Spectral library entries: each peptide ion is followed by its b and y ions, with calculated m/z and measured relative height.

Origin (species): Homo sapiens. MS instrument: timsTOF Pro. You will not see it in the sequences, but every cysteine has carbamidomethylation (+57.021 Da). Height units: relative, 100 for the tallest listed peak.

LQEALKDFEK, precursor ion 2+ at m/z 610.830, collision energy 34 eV
[
(538.2507; 81) (y4)
(666.3457; 100) (y5)
(798.4356; 11) (b7)
(850.4669; 92) (y7)
(979.5095; 53) (y8)
(1074.5466; 63) (b9)
]

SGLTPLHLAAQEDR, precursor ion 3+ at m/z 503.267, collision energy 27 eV
[
(359.1925; 42) (b4)
(456.2453; 54) (b5)
(470.2358; 48) (y8^2+)
(547.2471; 51) (y4)
(575.3042; 52) (y10^2+)
(618.2842; 100) (y5)
(625.8280; 53) (y11^2+)
(689.3213; 44) (y6)
(710.8808; 66) (y13^2+)
(802.4053; 68) (y7)
(939.4643; 27) (y8)
]

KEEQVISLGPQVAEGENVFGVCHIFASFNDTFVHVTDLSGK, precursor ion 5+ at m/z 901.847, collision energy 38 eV
[
(428.7298; 94) (y8^2+)
(515.2460; 81) (b4)
(551.7982; 83) (y10^2+)
(614.3144; 55) (b5)
(620.3250; 61) (y6)
(654.8615; 55) (b12^2+)
(690.3801; 52) (b13^2+)
(716.8570; 52) (y13^2+)
(727.3985; 75) (b6)
(814.4305; 48) (b7)
(833.9072; 100) (y15^2+)
(856.4523; 43) (y8)
(927.5146; 41) (b8)
(984.5360; 35) (b9)
(1081.5887; 32) (b10)
(1102.5891; 17) (y10)
(1148.0468; 45) (y20^2+)
(1299.6260; 57) (y23^2+)
(1499.2136; 83) (y27^2+)
]

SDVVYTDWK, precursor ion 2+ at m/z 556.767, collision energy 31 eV
[
(302.1347; 42) (b3)
(333.1921; 53) (y2)
(401.2031; 21) (b4)
(448.2191; 11) (y3)
(549.2667; 84) (y4)
(665.3141; 21) (b6)
(712.3301; 68) (y5)
(811.3985; 100) (y6)
(910.4669; 26) (y7)
(1025.4939; 13) (y8)
]

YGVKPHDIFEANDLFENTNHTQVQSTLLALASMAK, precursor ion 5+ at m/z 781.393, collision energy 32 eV
[
(399.2007; 97) (b7^2+)
(507.2596; 50) (y5)
(545.3082; 48) (b5)
(691.3807; 100) (y7)
(743.8517; 64) (b13^2+)
(800.3937; 58) (b14^2+)
(804.4648; 20) (y8)
(917.5488; 65) (y9)
(1105.6285; 15) (y11)
(1233.6871; 70) (y12)
(1286.0986; 75) (b22^2+)
(1335.6328; 34) (b23^2+)
]

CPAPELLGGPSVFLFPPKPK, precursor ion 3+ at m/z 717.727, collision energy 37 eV
[
(244.1656; 20) (y2)
(329.1278; 18) (b3)
(372.2605; 15) (y3)
(426.1806; 4) (b4)
(469.3133; 20) (y4)
(555.2231; 21) (b5)
(566.3661; 100) (y5)
(580.3474; 26) (y10^2+)
(628.8737; 13) (y11^2+)
(657.3845; 11) (y12^2+)
(668.3073; 39) (b6)
(685.8952; 17) (y13^2+)
(713.4344; 27) (y6)
(781.3913; 20) (b7)
(798.9792; 20) (y15^2+)
(826.5186; 53) (y7)
(838.4128; 13) (b8)
(895.4342; 41) (b9)
(912.0269; 21) (y17^2+)
(947.5455; 16) (y18^2+)
(973.5870; 43) (y8)
(992.4870; 7) (b10)
(1072.6554; 17) (y9)
(1079.5190; 17) (b11)
(1159.6874; 10) (y10)
(1178.5874; 15) (b12)
(1325.6559; 20) (b13)
(1370.7831; 20) (y13)
(1483.8672; 8) (y14)
]

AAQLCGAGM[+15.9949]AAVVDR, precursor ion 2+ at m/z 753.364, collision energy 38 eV
[
(488.2827; 70) (y4)
(544.2548; 49) (b5)
(834.4138; 27) (y8)
(876.3702; 100) (b9)
(947.4073; 78) (b10)
(962.4724; 58) (y10)
(1122.5031; 36) (y11)
]

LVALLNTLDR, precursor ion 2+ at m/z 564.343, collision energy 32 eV
[
(213.1598; 17) (b2)
(284.1969; 15) (b3)
(290.1459; 17) (y2)
(397.2809; 11) (b4)
(403.2299; 27) (y3)
(504.2776; 29) (y4)
(618.3206; 26) (y5)
(624.4079; 10) (b6)
(731.4046; 60) (y6)
(844.4887; 13) (y7)
(915.5258; 100) (y8)
(1014.5942; 16) (y9)
]